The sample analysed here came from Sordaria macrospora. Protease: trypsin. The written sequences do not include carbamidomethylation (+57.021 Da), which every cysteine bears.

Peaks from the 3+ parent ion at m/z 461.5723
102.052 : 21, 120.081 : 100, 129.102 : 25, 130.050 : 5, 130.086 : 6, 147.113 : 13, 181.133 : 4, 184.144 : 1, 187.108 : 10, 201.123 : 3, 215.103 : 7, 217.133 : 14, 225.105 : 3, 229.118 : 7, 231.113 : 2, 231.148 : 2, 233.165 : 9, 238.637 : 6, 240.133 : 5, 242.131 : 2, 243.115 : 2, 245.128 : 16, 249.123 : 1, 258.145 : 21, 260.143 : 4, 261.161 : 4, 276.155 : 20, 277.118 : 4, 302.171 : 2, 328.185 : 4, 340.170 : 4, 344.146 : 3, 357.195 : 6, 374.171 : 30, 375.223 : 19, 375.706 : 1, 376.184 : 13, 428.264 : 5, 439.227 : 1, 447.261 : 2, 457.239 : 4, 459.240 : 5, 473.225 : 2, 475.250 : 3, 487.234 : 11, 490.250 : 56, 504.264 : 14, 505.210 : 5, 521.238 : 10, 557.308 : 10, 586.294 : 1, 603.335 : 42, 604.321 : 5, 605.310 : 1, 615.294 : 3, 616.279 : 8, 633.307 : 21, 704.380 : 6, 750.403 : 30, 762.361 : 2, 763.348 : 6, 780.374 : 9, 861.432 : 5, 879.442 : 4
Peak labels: 120.081 immonium F; 490.250 y4; 603.335 y5; 374.171 int. PFE; 750.403 y6; 129.102 y1-H2O; 258.145 y2-H2O; 633.307 b5; 276.155 y2; 375.223 y3; 245.128 int. PF; 504.264 b4; 217.133 int. PF-CO; 376.184 int. FLD; 147.113 y1; 487.234 b4-NH3; 187.108 int. DV-CO; 521.238 int. PFEF; 233.165 int. FL-CO; 780.374 b6; 616.279 b5-NH3; 229.118 int. LD; 215.103 int. DV; 130.086 y1-NH3; 763.348 b6-NH3; 357.195 b3; 861.432 y7-H2O; 505.210 int. MPFE; 340.170 b3-NH3; 328.185 int. LDV; 261.161 int. FL; 879.442 y7; 260.143 b2; 277.118 int. FE; 344.146 int. DVE; 615.294 b5-H2O; 201.123 int. LD-CO; 473.225 y4-NH3; 762.361 b6-H2O; 243.115 b2-NH3; 242.131 b2-H2O; 302.171 y5++; 605.310 a5; 375.706 y6++; 249.123 int. FE-CO
Leading candidate: KMPFEFLDVEK (confidence 99%)
PTMs: none
Monoisotopic mass: 1381.6952 Da
Intensity explained: 86%
Cleavages seen: 9 of 10
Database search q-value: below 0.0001
Protein: DEAD/DEAH box helicase (SMACR_01134, A0A8S8ZM46)
Position in protein: 684-694
Neutral mass: 1381.695 Da
Order not shown by the fragments: K1-M2